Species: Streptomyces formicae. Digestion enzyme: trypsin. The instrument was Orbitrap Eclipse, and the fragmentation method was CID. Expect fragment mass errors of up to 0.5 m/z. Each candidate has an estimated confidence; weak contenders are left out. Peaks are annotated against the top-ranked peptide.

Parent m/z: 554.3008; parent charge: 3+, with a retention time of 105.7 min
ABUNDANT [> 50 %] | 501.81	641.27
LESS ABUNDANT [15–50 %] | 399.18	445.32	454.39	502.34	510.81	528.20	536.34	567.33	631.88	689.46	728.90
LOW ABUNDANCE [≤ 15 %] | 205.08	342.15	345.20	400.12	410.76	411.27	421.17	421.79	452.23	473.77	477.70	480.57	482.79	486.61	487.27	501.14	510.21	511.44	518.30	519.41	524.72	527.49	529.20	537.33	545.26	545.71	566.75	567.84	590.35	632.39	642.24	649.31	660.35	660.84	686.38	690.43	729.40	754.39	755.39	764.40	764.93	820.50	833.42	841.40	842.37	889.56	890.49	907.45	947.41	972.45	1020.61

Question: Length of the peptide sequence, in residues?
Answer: 13 residues long.

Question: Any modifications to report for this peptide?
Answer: Yes. The peptide carries the following: a TMTpro tag on the N-terminus.

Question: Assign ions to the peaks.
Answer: 205.08 y2, 342.15 y3, 399.18 y4, 528.20 y5, 641.27 y6, 754.39 y7, 841.40 y8, 421.17 y8²⁺, 972.45 y9, 486.61 y9²⁺, 536.34 y10²⁺, 519.41 b2, 590.35 b3, 689.46 b4, 820.50 b5, 410.76 b5²⁺, 907.45 b6, 454.39 b6²⁺, 1020.61 b7, 510.81 b7²⁺, 567.33 b8²⁺, 631.88 b9²⁺, 660.35 b10²⁺, 728.90 b11²⁺, 764.93 b12²⁺, 510.21 y5-H2O, 889.56 b6-H2O, 445.32 b6-H2O²⁺, 501.81 b7-H2O²⁺, 400.12 y4+i, 529.20 y5+i, 642.24 y6+i, 690.43 b4+i, 842.37 y8+i, 890.49 b6-H2O+i

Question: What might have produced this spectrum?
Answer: [TMTpro]-LTAVMSLLEGHAD
P(correct): 0.99

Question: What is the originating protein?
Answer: Zinc-dependent metalloprotease (J4032_02545, A0ABY3WDA3), residues 263 to 275 (not unique: other genes encoding it, 1).

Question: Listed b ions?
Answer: b2, b3, b4, b5, b6, b7, b8, b9, b10, b11 and b12.